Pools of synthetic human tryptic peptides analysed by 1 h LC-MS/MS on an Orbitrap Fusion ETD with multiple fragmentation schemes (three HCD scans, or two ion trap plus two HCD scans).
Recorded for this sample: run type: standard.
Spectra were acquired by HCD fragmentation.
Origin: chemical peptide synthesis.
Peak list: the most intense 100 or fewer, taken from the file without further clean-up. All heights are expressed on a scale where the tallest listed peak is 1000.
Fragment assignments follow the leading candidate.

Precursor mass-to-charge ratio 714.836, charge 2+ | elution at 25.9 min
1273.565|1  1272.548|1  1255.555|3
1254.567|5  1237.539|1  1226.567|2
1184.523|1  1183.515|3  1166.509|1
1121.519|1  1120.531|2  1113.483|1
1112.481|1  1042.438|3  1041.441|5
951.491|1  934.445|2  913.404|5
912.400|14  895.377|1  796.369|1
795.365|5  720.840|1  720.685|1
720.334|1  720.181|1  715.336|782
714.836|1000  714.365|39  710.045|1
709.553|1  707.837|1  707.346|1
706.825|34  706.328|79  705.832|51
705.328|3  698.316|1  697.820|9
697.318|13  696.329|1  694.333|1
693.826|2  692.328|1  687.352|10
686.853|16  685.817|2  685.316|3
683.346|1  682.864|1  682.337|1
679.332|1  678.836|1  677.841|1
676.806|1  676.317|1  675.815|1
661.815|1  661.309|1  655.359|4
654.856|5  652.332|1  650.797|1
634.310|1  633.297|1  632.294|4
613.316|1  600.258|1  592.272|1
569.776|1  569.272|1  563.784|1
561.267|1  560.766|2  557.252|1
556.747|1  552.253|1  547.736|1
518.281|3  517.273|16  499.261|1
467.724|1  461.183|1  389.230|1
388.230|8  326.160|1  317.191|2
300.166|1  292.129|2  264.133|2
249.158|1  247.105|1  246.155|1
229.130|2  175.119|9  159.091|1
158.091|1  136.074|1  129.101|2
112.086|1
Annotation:
imm. R-NH3 112.086
imm. Y 136.074
y1-NH3 158.091
imm. W 159.091
y1 175.119
y2-NH3 229.130
y2 246.155
a2 264.133
b2 292.129
y3-NH3 300.166
y3 317.191
y4 388.230
y4 iso1 389.230
b3-NH3 461.183
y8-NH3²⁺ 467.724
y5-H2O 499.261
y5 517.273
y5 iso1 518.281
b8-H2O²⁺ 547.736
b8²⁺ 556.747
b8²⁺ iso1 557.252
y9-NH3²⁺ 560.766
y9-NH3²⁺ iso1 561.267
y9²⁺ 569.272
y9²⁺ iso1 569.776
y6 632.294
y6 iso1 633.297
b4 634.310
y10²⁺ 650.797
precursor-H2O²⁺ 705.832
precursor-NH3²⁺ 706.328
precursor-NH3²⁺ iso1 706.825
precursor²⁺ 714.836
precursor²⁺ iso1 715.336
y7 795.365
y7 iso1 796.369
b6-NH3 895.377
b6 912.400
b6 iso1 913.404
y8-NH3 934.445
b7 1041.441
b7 iso1 1042.438
b8 1112.481
b8 iso1 1113.483
y9-NH3 1120.531
b9 1183.515
b9 iso1 1184.523
b10-NH3 1237.539
b10 1254.567
Rank 1: QYWRYDEAAAR (confident, 99%)
Monoisotopic mass: 1427.6582 Da
Explained intensity: 93%
Residues the ladder does not order: W3-R4